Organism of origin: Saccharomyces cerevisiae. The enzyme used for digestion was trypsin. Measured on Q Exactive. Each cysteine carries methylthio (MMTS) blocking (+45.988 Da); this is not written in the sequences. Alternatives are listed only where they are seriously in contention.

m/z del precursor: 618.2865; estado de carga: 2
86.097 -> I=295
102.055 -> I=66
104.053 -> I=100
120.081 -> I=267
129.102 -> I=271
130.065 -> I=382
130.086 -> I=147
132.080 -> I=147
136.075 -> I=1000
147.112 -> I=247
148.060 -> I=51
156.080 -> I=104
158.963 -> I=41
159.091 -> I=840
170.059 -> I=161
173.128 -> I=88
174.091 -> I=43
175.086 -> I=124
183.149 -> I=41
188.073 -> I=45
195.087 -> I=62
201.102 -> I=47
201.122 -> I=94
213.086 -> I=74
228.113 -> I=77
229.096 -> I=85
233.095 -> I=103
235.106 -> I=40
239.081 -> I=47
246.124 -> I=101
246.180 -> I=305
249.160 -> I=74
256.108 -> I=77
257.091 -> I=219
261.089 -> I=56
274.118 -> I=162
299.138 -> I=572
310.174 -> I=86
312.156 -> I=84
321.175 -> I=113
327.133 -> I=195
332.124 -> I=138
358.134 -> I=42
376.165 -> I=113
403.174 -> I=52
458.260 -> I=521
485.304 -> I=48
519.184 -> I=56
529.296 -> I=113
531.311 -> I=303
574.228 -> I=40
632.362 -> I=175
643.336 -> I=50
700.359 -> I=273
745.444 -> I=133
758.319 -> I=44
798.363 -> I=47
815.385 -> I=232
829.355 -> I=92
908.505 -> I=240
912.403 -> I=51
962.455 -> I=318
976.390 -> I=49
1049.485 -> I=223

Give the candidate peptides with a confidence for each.
WSFDGNAPDVK (0.99)

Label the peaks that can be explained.
159.091 imm(W)
458.260 y4
962.455 y9
246.180 y2
700.359 y7
129.102 y1-H2O
120.081 imm(F)
147.112 y1
815.385 y8
1049.485 y10
274.118 b2
130.086 y1-NH3
529.296 y5
246.124 a2
312.156 internal-PDV
256.108 b2-H2O
403.174 b3-H2O
643.336 y6
798.363 y8-NH3
358.134 internal-DGNA

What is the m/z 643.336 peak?
m/z 643.336 is due to y6, that is, the last 6 residues (NAPDVK), charge 1+.

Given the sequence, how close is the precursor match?
A theoretical m/z of 618.2882 puts the error at -2.8 ppm.

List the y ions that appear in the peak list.
y1, y2, y4, y5, y6, y7, y8, y9 and y10.

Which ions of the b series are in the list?
b2.